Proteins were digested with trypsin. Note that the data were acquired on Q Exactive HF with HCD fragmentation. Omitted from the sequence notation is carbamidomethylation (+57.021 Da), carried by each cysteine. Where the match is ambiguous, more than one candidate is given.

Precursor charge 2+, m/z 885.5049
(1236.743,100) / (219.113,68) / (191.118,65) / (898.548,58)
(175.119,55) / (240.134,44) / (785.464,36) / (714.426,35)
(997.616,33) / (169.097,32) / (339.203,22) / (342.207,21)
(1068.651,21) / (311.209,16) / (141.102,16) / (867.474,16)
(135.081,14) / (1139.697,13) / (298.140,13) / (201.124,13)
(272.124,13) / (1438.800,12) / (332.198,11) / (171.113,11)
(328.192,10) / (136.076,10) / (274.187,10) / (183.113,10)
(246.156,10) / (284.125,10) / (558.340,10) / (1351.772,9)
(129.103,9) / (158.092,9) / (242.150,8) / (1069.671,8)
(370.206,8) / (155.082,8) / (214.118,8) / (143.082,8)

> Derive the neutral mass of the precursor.
In daltons, 1768.995, from (m/z − 1.00728) × 2.

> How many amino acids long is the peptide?
The peptide has 19 residues.

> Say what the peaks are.
175.119 → y1 +R
246.156 → y2 +A
558.340 → y6
714.426 → y8 +GV
785.464 → y9 +A
898.548 → y10 +L
997.616 → y11 +V
1068.651 → y12 +A
1139.697 → y13 +A
1236.743 → y14 +P
1351.772 → y15 +D
1438.800 → y16 +S
219.113 → b2 +AF
332.198 → b3 +L
158.092 → y1-NH3
191.118 → a2
141.102 → PA-CO internal
143.082 → AA internal
169.097 → PA internal
171.113 → AV internal
183.113 → LS-H2O internal
201.124 → LS internal
214.118 → AAA internal
240.134 → PAA internal
242.150 → AAV internal
284.125 → DPA internal
339.203 → PAAV internal

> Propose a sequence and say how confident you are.
AFLSDPAAVLAGVAAAVAR - high

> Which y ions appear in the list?
y1, y2, y6, y8, y9, y10, y11, y12, y13, y14, y15 and y16.